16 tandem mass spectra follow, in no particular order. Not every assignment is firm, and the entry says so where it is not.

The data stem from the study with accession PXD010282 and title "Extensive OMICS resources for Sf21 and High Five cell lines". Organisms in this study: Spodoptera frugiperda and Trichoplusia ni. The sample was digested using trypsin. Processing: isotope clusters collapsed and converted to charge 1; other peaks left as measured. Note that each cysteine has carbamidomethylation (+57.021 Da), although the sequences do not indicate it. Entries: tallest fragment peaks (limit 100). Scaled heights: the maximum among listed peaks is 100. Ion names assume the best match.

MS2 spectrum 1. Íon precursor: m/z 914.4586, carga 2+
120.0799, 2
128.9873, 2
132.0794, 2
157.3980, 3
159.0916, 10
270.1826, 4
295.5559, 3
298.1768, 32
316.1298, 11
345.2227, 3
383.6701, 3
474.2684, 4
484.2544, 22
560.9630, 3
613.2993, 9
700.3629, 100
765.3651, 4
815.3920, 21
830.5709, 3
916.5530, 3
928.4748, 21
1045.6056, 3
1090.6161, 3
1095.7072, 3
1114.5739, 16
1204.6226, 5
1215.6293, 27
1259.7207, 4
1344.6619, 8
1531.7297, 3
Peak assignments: 159.09 imm W, 270.18 a3, 298.18 b3, 316.13 int WE, 345.22 y3, 474.27 y4, 484.25 b4, 613.30 b5, 700.36 y6, 815.39 y7, 928.47 y8, 1114.57 y10, 1215.63 y11, 1344.66 y12
Peptide call: [Formyl]-GLVWETSVLDPEEGIR 85%
Source protein: Citrate synthase (LOC113496076, A0A7E5VS57)
Organism: Trichoplusia ni

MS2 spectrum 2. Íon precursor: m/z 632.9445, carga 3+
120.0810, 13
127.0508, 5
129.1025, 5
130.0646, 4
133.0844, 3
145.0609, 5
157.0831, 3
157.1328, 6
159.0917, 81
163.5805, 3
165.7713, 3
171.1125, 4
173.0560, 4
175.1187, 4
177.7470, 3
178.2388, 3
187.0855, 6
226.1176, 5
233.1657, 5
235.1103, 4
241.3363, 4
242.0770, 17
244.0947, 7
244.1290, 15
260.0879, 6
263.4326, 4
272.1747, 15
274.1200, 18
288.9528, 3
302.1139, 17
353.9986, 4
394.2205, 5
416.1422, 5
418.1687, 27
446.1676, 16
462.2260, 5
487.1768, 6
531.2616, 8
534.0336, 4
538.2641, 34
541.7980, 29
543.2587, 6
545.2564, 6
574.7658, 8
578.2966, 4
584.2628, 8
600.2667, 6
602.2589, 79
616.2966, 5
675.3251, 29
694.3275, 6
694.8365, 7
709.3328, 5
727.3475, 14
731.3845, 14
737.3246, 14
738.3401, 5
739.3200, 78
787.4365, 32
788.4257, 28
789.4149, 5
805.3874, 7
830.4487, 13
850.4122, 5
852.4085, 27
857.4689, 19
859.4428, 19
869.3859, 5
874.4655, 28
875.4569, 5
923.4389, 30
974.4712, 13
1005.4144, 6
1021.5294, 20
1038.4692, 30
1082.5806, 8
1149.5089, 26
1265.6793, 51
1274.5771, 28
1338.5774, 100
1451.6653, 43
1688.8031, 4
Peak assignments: 127.05 b2-H2O, 145.06 b2, 159.09 imm W, 171.11 int LG, 173.06 int GD, 175.12 y1, 242.08 b3-H2O, 244.09 int DQ, 260.09 b3, 274.12 int DW-CO, 302.11 int DW, 416.14 int GDQD, 446.17 b4, 462.23 y7++, 574.77 y9-H2O++, 602.26 y4, 739.32 y5, 852.41 y6, 923.44 y7, 1038.47 y8, 1149.51 y9-NH3, 1338.58 y11, 1451.67 y12
Peptide call: GSDWLGDQDAIHYM[Dioxidation]TR 85%

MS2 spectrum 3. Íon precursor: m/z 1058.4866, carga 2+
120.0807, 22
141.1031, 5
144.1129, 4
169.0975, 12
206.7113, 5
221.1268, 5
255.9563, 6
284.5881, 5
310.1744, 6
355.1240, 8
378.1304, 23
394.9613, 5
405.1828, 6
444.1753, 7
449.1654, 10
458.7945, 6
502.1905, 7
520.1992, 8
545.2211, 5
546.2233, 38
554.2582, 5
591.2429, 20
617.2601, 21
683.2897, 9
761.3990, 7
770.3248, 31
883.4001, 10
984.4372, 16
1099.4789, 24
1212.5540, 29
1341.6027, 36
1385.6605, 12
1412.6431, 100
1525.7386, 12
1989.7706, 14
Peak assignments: 120.08 imm F, 310.17 y2, 378.13 int FDD, 405.18 b4, 449.17 int AFDD, 502.19 b5-H2O, 520.20 b5, 591.24 b6, 683.29 y5, 770.32 y6, 883.40 y7, 984.44 y8, 1099.48 y9, 1212.55 y10, 1341.60 y11, 1412.64 y12, 1525.74 y13
Peptide call: AAFDDAIAELDTLSEES[Formyl]YK 80%; else AAFDDAIAELDTLS[Formyl]EESYK 5%

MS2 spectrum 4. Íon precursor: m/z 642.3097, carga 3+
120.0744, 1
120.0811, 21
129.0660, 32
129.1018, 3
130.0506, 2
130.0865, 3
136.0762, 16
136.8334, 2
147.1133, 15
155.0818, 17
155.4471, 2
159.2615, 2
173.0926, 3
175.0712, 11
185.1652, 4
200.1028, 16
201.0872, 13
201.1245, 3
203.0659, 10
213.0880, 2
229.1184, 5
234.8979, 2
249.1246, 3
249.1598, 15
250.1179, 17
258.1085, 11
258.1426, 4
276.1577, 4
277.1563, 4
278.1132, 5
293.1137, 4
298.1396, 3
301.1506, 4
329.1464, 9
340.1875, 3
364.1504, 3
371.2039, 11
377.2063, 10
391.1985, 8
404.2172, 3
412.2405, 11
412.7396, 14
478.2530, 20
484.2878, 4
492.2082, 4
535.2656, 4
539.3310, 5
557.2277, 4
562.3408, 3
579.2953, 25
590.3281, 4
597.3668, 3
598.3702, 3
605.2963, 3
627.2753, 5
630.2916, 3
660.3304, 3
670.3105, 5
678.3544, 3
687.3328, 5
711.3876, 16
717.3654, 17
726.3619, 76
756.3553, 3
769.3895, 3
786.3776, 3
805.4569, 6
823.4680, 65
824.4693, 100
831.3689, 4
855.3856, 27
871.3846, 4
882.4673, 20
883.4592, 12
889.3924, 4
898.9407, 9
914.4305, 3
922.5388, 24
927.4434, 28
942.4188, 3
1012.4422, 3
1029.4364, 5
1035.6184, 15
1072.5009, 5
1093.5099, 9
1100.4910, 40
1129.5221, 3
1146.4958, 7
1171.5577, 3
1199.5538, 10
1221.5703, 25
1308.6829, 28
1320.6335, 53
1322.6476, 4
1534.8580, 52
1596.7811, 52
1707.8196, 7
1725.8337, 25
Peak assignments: 120.08 imm F, 129.07 b2, 129.10 y1-H2O, 130.09 y1-NH3, 136.08 imm Y, 147.11 y1, 173.09 int AE-CO, 200.10 b3, 201.09 int AE, 249.12 int FT, 249.16 int YI-CO, 258.11 int GAE, 258.14 y2-H2O, 276.16 y2, 277.16 int YI, 293.11 int EY, 301.15 a4, 329.15 b4, 364.15 int AEY, 377.21 y3, 404.22 y7-H2O++, 478.25 y4, 492.21 b5, 579.30 y5, 605.30 b6, 717.37 y13++, 726.36 y6, 855.39 b8, 882.47 y8, 898.94 y16++, 914.43 a9, 927.44 y17++, 942.42 b9, 1072.50 a11, 1100.49 b11, 1171.56 a12, 1199.55 b12, 1221.57 y11, 1320.63 y12, 1596.78 y14, 1707.82 y15-H2O, 1725.83 y15
Peptide call: AGAEYIVESTGVFTTTEK with a sodium ion in place of a proton (+21.982 Da); the site is not settled 90%

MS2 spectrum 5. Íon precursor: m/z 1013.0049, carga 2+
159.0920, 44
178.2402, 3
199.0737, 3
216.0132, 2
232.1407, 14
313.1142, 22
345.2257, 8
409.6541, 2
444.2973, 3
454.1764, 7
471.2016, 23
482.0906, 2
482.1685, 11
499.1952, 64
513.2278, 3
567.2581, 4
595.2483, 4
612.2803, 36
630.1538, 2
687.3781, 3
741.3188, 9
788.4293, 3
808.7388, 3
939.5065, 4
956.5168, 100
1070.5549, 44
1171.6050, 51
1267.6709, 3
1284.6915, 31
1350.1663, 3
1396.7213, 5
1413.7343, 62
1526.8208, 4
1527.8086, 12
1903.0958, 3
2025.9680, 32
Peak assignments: 159.09 imm W, 199.07 b2, 232.14 y2, 313.11 b3, 345.23 y3, 444.30 y4, 471.20 a4, 482.17 b4-NH3, 499.20 b4, 513.23 int PATNE, 595.25 b5-NH3, 612.28 b5, 687.38 y6, 741.32 b6, 788.43 y7, 956.52 y9, 1070.55 y10, 1171.61 y11, 1267.67 y12-NH3, 1284.69 y12, 1396.72 y13-NH3, 1413.73 y13, 1526.82 y14
Peptide call: TN[Ammonia-loss]NWIELTNPATNEVIGR 55%; else TNN[Ammonia-loss]WIELTNPATNEVIGR 15%

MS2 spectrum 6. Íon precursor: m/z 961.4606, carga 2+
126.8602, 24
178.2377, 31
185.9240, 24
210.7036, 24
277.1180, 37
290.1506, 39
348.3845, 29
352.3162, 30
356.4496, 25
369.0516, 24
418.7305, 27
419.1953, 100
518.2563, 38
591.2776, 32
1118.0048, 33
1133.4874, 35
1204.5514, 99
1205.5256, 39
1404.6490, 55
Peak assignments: 277.12 int FE, 290.15 b2, 419.20 b3, 518.26 b4, 591.28 y5, 1133.49 y10, 1204.55 y11, 1404.65 y13
Peptide call: [Carbamyl]-VFEVSLADLQADTDAER 40%

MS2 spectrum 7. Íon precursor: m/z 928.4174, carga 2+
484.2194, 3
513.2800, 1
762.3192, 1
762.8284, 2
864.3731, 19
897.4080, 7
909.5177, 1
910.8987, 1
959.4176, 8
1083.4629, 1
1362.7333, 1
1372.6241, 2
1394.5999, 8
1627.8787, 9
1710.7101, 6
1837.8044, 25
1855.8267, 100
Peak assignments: 484.22 y3, 762.32 b14++, 897.41 y7, 959.42 b9, 1083.46 y9, 1372.62 b13, 1855.83 p
Peptide call: RMGAEVEADQLGDEWK plus a sodium ion in place of a proton (+21.982 Da), site not determined 40%

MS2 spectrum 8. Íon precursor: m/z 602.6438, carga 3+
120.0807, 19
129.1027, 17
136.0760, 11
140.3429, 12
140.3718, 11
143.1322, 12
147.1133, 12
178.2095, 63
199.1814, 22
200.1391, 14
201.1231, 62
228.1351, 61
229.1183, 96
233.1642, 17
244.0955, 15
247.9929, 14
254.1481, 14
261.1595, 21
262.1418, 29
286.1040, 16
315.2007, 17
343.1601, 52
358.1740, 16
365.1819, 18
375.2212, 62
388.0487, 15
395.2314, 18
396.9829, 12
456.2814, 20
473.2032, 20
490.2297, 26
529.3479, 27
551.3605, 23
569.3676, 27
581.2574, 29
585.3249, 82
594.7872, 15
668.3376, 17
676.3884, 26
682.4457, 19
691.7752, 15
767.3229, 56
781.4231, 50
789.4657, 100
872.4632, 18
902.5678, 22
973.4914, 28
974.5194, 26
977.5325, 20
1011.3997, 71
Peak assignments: 129.10 y1-H2O, 147.11 y1, 199.18 a2, 365.18 y2, 551.36 b6-H2O, 569.37 b6, 581.26 y4, 682.45 b7, 767.32 y6, 1011.40 y8
Peptide call: ILGTLALIDEGETDW[Dioxidation]K 40%

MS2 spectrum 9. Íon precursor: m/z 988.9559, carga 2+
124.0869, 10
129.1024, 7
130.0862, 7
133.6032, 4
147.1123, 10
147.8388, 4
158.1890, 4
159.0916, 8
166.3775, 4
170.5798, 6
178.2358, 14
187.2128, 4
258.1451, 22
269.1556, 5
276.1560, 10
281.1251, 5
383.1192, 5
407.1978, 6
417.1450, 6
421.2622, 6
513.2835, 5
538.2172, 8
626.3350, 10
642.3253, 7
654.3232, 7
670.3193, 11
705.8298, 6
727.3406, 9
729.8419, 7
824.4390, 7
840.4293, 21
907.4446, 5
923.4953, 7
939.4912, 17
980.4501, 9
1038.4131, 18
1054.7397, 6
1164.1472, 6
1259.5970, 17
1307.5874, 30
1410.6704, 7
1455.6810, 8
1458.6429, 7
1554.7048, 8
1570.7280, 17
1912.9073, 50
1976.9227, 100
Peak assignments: 129.10 y1-H2O, 130.09 y1-NH3, 147.11 y1, 159.09 imm W, 258.15 y2-H2O, 276.16 y2, 407.20 y3, 729.84 y12++, 939.49 b8, 980.45 p-NH3++, 1038.41 y8, 1455.68 b12, 1458.64 y12, 1570.73 b13
Peptide call: YP[Oxidation]IEHGIITNWDDMEK 35%

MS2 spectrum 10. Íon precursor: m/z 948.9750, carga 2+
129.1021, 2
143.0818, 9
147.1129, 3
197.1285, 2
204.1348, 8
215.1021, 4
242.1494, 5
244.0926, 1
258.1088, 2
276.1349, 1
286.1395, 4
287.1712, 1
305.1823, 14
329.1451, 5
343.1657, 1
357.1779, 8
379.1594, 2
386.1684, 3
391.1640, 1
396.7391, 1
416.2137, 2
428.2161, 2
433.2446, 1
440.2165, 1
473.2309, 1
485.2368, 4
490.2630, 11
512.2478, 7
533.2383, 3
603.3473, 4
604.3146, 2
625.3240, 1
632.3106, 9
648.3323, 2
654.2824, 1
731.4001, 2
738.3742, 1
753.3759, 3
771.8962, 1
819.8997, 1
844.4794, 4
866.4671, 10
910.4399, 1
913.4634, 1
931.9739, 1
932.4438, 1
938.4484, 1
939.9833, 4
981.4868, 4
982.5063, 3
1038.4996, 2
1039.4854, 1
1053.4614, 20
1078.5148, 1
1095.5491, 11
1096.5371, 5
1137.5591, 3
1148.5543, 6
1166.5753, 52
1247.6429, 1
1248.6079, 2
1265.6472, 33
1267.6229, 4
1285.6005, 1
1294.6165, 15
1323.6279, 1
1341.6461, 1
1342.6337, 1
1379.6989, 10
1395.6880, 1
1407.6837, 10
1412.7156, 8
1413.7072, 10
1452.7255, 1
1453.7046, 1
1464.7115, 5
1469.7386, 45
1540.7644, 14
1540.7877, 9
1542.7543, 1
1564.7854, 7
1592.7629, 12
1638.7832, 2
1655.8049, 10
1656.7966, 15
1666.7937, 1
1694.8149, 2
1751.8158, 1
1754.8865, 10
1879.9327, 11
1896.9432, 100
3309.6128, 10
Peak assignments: 129.10 y1-H2O, 143.08 b2, 147.11 y1, 204.13 y2, 215.10 int VD, 242.15 b3, 244.09 int DAG, 276.13 int AGF, 286.14 int AVD, 287.17 y3-H2O, 305.18 y3, 357.18 b4, 379.16 int D[Cation:Na]LQ, 391.16 int DAGF, 416.21 y4-NH3, 428.22 b5, 433.24 y4, 473.23 y5-NH3, 485.24 b6, 490.26 y5, 603.35 y6, 632.31 b7, 731.40 y7, 819.90 y16-NH3++, 844.48 y8, 913.46 y18++, 939.98 p-H2O++, 981.49 y9, 1053.46 b11, 1078.51 y10-NH3, 1095.55 y10, 1148.55 b12-H2O, 1166.58 y11, 1247.64 y12-H2O, 1248.61 y12-NH3, 1265.65 y12, 1294.62 b13, 1379.70 a14, 1395.69 y13-NH3, 1407.68 b14, 1412.72 y13, 1413.71 y13 isotope, 1452.73 y14-NH3, 1464.71 b15, 1469.74 y14, 1540.76 y15, 1564.79 a16, 1592.76 b16, 1638.78 y16-NH3, 1655.80 y16, 1656.80 y16 isotope, 1754.89 y17, 1896.94 p
Peptide call: AAVDAGFVANDLQIGQTGK + a sodium ion in place of a proton (+21.982 Da) (site open) 90%

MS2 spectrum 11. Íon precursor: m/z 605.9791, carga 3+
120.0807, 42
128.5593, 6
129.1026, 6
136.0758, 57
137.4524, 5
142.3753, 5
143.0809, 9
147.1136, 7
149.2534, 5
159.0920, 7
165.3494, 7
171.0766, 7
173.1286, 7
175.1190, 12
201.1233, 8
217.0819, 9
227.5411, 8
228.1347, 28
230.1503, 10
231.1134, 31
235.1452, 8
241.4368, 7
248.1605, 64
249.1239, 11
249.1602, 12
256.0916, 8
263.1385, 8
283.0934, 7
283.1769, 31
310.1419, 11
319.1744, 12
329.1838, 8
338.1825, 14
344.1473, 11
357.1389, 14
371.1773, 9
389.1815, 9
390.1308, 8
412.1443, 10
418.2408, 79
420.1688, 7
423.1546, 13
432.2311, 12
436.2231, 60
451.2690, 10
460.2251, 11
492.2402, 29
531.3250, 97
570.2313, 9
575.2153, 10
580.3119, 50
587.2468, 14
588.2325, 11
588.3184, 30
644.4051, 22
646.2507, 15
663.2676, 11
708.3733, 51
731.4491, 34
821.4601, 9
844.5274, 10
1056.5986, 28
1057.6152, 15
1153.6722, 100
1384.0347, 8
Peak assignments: 136.08 imm Y, 143.08 b2, 175.12 y1, 310.14 int PPD, 319.17 y3, 389.18 int GAYP, 412.14 b5-NH3, 418.24 y4, 531.33 y5, 644.41 y6, 646.25 b7-NH3, 663.27 b7, 731.45 y7, 844.53 y8, 1056.60 y10, 1153.67 y11
Peptide call: AANN[Deamidated]GAYPPDLSLIVSGR 60%; else AAN[Deamidated]NGAYPPDLSLIVSGR 30%
Source protein: Cytochrome c1, heme protein, mitochondrial (LOC113498160, A0A7E5VZW6)
Organism: Trichoplusia ni

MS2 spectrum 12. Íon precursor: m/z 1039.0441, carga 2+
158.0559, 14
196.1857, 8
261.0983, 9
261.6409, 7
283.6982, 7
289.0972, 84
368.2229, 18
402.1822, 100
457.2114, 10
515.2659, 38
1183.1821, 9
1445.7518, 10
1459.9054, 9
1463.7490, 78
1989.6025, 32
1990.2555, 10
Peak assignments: 158.06 b1, 289.10 b2, 402.18 b3, 457.21 int VPEM, 515.27 b4, 1445.75 y14-H2O, 1463.75 y14
Peptide call: [Carbamyl]-NMIIVPEMVGSIVGIYNGK 40%

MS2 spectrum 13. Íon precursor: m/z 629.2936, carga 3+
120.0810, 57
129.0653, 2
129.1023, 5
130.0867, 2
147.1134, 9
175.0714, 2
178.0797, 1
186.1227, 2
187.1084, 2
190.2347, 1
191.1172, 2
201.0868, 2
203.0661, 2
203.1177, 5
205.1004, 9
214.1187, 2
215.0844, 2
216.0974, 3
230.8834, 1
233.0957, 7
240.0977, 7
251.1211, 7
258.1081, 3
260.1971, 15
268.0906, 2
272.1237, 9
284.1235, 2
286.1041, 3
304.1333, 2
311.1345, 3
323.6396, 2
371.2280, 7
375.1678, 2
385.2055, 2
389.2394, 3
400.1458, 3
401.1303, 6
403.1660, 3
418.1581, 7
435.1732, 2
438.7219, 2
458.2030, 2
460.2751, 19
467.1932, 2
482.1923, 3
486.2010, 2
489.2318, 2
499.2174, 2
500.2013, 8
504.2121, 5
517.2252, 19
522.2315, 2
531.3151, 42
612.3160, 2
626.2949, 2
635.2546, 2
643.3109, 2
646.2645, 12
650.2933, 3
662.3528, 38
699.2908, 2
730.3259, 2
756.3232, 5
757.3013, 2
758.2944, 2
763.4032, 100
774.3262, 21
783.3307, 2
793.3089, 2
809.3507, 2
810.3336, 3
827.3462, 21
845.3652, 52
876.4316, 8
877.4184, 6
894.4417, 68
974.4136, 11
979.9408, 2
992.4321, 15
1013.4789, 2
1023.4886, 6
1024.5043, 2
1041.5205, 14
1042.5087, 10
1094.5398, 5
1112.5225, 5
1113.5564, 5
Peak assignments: 120.08 imm F, 129.10 y1-H2O, 130.09 y1-NH3, 147.11 y1, 175.07 a2, 186.12 int NV-CO, 201.09 int AE, 203.07 b2, 205.10 int MT-CO, 214.12 int NV, 215.08 int MT-H2O, 216.10 int TN, 233.10 int MT, 240.10 int EQ-H2O, 258.11 int EQ, 260.20 y2, 272.12 int AAE, 286.10 b3-H2O, 304.13 int TMA, 371.23 y3-H2O, 375.17 int TMAA, 385.21 int AAEI, 389.24 y3, 400.15 b4-H2O, 401.13 b4-NH3, 403.17 int MAAE, 418.16 b4, 435.17 int MTMA, 438.72 y8-H2O++, 460.28 y4, 489.23 a5, 499.22 b5-H2O, 500.20 b5-NH3, 517.23 b5, 531.32 y5, 646.26 b6, 662.35 y6, 756.32 b7-H2O, 757.30 b7-NH3, 763.40 y7, 774.33 b7, 827.35 b8-H2O, 845.37 b8, 876.43 y8-H2O, 877.42 y8-NH3, 894.44 y8, 974.41 b9-H2O, 992.43 b9, 1023.49 y9-H2O, 1041.52 y9, 1094.54 y10-H2O
Peptide call: N[Deamidated]STNVEQAFMTMAAEIK 98%

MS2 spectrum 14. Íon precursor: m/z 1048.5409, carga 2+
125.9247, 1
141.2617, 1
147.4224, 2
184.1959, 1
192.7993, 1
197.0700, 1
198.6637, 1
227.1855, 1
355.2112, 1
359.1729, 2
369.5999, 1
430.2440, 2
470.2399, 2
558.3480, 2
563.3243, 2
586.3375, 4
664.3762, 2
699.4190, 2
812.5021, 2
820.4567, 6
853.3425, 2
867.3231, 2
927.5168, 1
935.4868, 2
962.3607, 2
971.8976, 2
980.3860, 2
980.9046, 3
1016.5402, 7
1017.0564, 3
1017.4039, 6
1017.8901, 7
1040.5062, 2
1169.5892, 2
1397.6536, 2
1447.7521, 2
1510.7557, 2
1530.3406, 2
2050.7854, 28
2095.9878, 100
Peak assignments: 355.21 b3-H2O, 470.24 b4-NH3, 563.32 y5, 586.34 b5, 664.38 y6, 699.42 b6, 812.50 b7, 820.46 y8, 927.52 b8, 935.49 y9, 1016.54 p-CH4SO++, 1397.65 y13, 1510.76 y14
Peptide call: KPFNVLIDSM[Oxidation]N[Deamidated]GVTGPYVK 90%

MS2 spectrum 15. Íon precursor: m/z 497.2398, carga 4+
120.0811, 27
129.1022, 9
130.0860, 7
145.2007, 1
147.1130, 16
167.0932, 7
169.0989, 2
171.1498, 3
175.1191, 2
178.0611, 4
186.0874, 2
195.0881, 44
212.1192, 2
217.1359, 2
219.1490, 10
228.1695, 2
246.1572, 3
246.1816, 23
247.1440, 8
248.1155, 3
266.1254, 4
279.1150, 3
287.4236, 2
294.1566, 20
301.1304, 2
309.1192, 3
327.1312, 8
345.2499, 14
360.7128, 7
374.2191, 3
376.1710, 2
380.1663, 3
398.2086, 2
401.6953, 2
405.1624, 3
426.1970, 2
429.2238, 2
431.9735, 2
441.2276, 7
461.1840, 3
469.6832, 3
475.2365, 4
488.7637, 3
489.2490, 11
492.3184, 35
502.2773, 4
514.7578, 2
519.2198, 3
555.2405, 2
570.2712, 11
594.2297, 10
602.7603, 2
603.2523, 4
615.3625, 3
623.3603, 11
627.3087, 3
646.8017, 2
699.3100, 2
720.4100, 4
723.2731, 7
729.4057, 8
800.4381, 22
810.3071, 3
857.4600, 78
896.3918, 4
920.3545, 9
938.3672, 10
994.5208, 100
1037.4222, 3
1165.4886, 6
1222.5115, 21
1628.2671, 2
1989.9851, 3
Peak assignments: 120.08 imm F, 129.10 y1-H2O, 130.09 y1-NH3, 147.11 y1, 167.09 a2, 195.09 b2, 219.15 int VF-CO, 228.17 y2-H2O, 246.18 y2, 247.14 int VF, 279.12 int MF, 294.16 b3, 345.25 y3, 360.71 y6++, 376.17 int PMF, 441.23 b4, 469.68 b8++, 475.24 int PMFV, 492.32 y4, 519.22 b9++, 570.27 b5, 623.36 y5, 720.41 y6, 723.27 b6, 810.31 b7, 920.35 b8-H2O, 938.37 b8, 1037.42 b9, 1165.49 b11
Peptide call: GHVFEESQVAGTPMFVVK plus an aluminium ion in place of three protons (+23.958 Da), site not determined 90%

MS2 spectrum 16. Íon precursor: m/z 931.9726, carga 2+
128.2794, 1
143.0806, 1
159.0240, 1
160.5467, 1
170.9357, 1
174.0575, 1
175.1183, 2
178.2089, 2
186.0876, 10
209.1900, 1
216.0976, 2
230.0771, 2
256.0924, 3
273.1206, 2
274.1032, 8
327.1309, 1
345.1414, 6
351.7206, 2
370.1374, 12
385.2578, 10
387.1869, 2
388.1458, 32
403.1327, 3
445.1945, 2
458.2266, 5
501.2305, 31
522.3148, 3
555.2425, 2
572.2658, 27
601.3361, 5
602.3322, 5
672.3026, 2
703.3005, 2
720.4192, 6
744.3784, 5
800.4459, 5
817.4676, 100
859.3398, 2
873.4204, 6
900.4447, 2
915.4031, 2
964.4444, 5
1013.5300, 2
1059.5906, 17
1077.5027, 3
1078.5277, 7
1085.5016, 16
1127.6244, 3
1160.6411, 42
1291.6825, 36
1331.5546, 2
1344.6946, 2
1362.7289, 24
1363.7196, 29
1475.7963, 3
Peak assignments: 175.12 y1, 186.09 b2, 256.09 int ASD-H2O, 273.12 b3, 274.10 int ASD, 370.14 b4-H2O, 385.26 y3, 387.19 int ASDI, 388.15 b4, 501.23 b5, 522.31 y4, 572.27 b6, 703.30 b7, 720.42 y6, 800.45 y7-NH3, 817.47 y7, 915.40 b9-H2O, 1059.59 y9, 1160.64 y10, 1291.68 y11, 1344.69 y12-H2O, 1362.73 y12, 1475.80 y13
Peptide call: [Carbamyl]-AASDIAMTELPPTHPIR 85%